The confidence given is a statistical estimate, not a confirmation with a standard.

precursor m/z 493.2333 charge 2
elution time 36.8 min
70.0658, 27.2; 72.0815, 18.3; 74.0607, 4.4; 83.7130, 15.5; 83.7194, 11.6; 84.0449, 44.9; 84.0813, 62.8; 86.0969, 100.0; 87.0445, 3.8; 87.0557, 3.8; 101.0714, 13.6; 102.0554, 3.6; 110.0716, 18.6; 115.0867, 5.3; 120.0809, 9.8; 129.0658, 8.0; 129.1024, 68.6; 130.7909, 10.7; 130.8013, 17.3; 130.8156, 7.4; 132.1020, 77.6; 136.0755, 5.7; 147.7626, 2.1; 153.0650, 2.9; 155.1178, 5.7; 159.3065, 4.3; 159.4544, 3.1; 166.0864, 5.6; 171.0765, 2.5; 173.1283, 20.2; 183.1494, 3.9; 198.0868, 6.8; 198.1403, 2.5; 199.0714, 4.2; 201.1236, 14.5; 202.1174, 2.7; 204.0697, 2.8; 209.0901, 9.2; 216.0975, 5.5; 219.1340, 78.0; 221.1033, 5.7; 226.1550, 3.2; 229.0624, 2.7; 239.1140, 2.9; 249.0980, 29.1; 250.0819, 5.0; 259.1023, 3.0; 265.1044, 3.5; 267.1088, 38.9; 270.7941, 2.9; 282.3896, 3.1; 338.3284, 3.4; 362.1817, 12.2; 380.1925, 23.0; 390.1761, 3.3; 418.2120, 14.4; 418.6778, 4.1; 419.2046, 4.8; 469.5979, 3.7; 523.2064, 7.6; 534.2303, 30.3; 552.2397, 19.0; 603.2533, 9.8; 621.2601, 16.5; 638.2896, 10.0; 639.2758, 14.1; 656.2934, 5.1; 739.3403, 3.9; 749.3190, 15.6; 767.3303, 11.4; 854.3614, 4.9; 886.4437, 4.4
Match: EHLGDSQSL 0.99
Mods: none
Elemental formula: C40H64N12O17
Calculated monoisotopic mass: 984.4512 Da
Mass error: +0.8 ppm
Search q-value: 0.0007
Source protein: 1-phosphatidylinositol 3-phosphate 5-kinase (PIKFYVE, Q9Y2I7)
Protein positions: 1140-1148
Protein's organism: Homo sapiens
Precursor neutral mass: 984.452 Da
Stretches of unproven order: E1-H2, G4-D5
Peaks accounted for: 132.1020 is y1 | 219.1340 is y2 | 267.1088 is b2 | 380.1925 is b3 | 552.2397 is b5 | 639.2758 is b6 | 767.3303 is b7 | 854.3614 is b8 | 201.1236 is y2-H2O | 249.0980 is b2-H2O | 362.1817 is b3-H2O | 419.2046 is b4-H2O | 534.2303 is b5-H2O | 621.2601 is b6-H2O | 749.3190 is b7-H2O | 418.6778 is b8-H2O²⁺ | 102.0554 is a1 | 239.1140 is a2 | 739.3403 is a7 | 198.0868 is int SQ-H2O | 216.0975 is int SQ | 84.0449 is Imm-E-H2O | 86.0969 is Imm-L/I | 101.0714 is Imm-Q | 110.0716 is Imm-H

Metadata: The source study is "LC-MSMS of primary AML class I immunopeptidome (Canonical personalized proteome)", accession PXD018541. The sample is from Homo sapiens. The study sought tumor-specific antigens for an anti-leukemia vaccine by deep profiling of MHC class I-presented peptides from primary acute myeloid leukemia samples of 19 patients. Immunopeptidomes were searched against personalized canonical proteomes derived from each patient's RNA sequencing. One patient sample was expanded as a xenograft tumor in immunodeficient mice. Experimental condition: material: leukemic blasts; clinical group: acute myeloid leukemia; extract: MHC class I peptides. Take into account that no protease digestion was applied to these peptides. Mass spectrometer used: Q Exactive HF.